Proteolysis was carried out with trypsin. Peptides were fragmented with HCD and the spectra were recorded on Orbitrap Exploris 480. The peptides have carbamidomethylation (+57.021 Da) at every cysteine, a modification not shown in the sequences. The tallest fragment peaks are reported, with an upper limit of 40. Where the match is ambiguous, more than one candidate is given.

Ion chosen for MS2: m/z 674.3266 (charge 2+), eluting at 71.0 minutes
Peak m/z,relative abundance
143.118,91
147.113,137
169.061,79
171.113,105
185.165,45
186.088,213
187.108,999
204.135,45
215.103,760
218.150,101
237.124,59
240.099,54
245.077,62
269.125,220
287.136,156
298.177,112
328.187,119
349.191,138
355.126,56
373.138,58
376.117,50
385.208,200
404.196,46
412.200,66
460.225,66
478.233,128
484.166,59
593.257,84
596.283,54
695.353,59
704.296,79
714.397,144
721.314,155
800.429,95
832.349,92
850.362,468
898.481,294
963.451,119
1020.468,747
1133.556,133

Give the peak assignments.
internal IG-28 143.118 | y1 147.113 | internal IG 171.113 | a2 187.108 | b2 215.103 | y2 218.150 | internal DE 245.077 | b3 328.187 | y3 349.191 | internal EQD-18 355.126 | internal EQD 373.138 | internal DEM 376.117 | b4 385.208 | y4-18 460.225 | y4 478.233 | y5 593.257 | y6-17 704.296 | y6 721.314 | y7-18 832.349 | y7 850.362 | y8 963.451 | y9 1020.468 | y10 1133.556

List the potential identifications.
DVIGIEQDEMAK
Confidence: firm

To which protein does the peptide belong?
6-phosphogluconate dehydrogenase, decarboxylating (733113, Q1HPX8), residues 208 to 219; number of other genes with the same peptide: 1.